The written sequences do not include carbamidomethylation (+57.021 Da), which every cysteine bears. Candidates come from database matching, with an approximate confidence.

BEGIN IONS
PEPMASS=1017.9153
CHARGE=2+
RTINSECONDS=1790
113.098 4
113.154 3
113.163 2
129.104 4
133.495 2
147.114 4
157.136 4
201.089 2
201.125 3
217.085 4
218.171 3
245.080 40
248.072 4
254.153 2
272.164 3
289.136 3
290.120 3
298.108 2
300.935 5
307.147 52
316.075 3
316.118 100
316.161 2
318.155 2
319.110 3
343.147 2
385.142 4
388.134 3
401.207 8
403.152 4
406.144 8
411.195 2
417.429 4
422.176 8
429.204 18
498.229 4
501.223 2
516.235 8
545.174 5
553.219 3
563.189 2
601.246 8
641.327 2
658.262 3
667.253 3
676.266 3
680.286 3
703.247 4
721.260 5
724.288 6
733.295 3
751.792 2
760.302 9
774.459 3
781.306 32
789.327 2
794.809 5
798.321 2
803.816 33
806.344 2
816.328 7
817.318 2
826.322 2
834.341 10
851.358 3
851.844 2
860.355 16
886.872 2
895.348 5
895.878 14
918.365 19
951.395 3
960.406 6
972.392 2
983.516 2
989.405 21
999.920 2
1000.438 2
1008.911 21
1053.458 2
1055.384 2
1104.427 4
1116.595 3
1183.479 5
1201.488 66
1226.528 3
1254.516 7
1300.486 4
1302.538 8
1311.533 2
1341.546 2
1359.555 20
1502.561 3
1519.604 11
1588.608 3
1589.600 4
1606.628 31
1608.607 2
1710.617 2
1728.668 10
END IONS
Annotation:
m/z 147.114: y1 +K
m/z 307.147: y2 +C
m/z 422.176: y3 +D
m/z 553.219: y4 +M
m/z 667.253: y5 +N
m/z 724.288: y6 +G
m/z 781.306: y7 +G
m/z 918.365: y8 +H
m/z 989.405: y9 +A
m/z 1104.427: y10 +D
m/z 1201.488: y11 +P
m/z 601.246: y11²⁺
m/z 1302.538: y12 +T
m/z 1359.555: y13 +G
m/z 680.286: y13²⁺
m/z 1519.604: y14 +C
m/z 760.302: y14²⁺
m/z 1606.628: y15 +S
m/z 803.816: y15²⁺
m/z 860.355: y16²⁺ +I
m/z 895.878: y17²⁺ +A
m/z 960.406: y18²⁺ +E
m/z 245.080: b2 +DE
m/z 316.118: b3 +A
m/z 429.204: b4 +I
m/z 516.235: b5 +S
m/z 676.266: b6 +C
m/z 733.295: b7 +G
m/z 834.341: b8 +T
m/z 1254.516: b12
m/z 1311.533: b13 +G
m/z 1728.668: b17
m/z 129.104: y1-H2O
m/z 289.136: y2-H2O
m/z 290.120: y2-NH3
m/z 972.392: y9-NH3
m/z 1183.479: y11-H2O
m/z 1341.546: y13-H2O
m/z 1502.561: y14-NH3
m/z 751.792: y14-NH3²⁺
m/z 1588.608: y15-H2O
m/z 1589.600: y15-NH3
m/z 794.809: y15-H2O²⁺
m/z 851.358: y16-H2O²⁺
m/z 851.844: y16-NH3²⁺
m/z 886.872: y17-H2O²⁺
m/z 951.395: y18-H2O²⁺
m/z 298.108: b3-H2O
m/z 411.195: b4-H2O
m/z 498.229: b5-H2O
m/z 658.262: b6-H2O
m/z 816.328: b8-H2O
m/z 798.321: b16-H2O²⁺
m/z 217.085: a2
m/z 401.207: a4
m/z 806.344: a8
m/z 1226.528: a12
m/z 1008.911: parent-H2O²⁺
m/z 201.089: internal EA
m/z 201.125: internal IS
m/z 248.072: internal SC
m/z 254.153: internal AIS-H2O
m/z 272.164: internal AIS
m/z 319.110: internal CGT
m/z 406.144: internal SCGT
Suggested sequence: DEAISCGTPDAHGGNMDCK
Match confidence: high
Also possible: none close
Modified residues: only the fixed ones | Molecular formula: C78H123N25O33S3 | Mass error: +13.9 ppm | Intensity explained: 87% | Cleavages seen: 18 of 18 | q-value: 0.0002 | Measured neutral mass: 2033.816 Da | Residues the ladder does not order: none

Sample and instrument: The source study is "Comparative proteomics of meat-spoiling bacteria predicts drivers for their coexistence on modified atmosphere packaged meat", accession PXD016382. Conditions of this sample: material: bacterial cells; medium: meat simulation medium; time: exponential growth phase. The enzyme used for digestion was trypsin. Spectra from Q Exactive HF-X, fragmentation method HCD.